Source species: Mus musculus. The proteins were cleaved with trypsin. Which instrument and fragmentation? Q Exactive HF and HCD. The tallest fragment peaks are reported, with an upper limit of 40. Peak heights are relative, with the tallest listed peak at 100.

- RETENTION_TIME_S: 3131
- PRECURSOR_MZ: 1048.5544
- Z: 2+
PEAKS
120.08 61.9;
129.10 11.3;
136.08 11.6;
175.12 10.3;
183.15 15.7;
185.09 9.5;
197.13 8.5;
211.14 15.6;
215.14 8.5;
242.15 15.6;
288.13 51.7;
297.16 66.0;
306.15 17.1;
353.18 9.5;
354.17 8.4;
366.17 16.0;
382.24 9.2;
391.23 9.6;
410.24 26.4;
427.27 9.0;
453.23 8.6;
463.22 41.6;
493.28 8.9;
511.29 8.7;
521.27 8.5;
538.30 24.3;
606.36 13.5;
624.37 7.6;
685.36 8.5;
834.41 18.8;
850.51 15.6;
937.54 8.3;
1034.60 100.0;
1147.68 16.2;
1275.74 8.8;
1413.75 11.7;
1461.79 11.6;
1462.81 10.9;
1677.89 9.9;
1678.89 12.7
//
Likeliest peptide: ASFITDGEQLPSPRPAPLLS
Confidence: highly likely, 90%
Modified residues: none; Molecular formula: C94H150N24O30; Theoretical neutral mass: 2095.0950 Da; Error: -0.3 ppm; Intensity explained: 54%; Bonds covered: 9 of 19; Organism: Mus musculus; Specificity: one end was not made by the enzyme; Stretches of unproven order: A1-F3, T5-D6, G7-E8, P13-A16, P17-S20
Peaks accounted for: 120.08 (imm. F) | 183.15 (LP-CO internal) | 185.09 (PS internal) | 197.13 (IT-H2O internal) | 211.14 (LP internal) | 215.14 (IT internal) | 242.15 (QL internal) | 288.13 (b(3)-H2O) | 306.15 (b(3)) | 834.41 (b(16)^2) | 850.51 (y(8)) | 937.54 (y(9)) | 1034.60 (y(10)) | 1147.68 (y(11)) | 1275.74 (y(12)) | 1461.79 (y(14)) | 1677.89 (y(16)) | 1678.89 (y(16) iso1)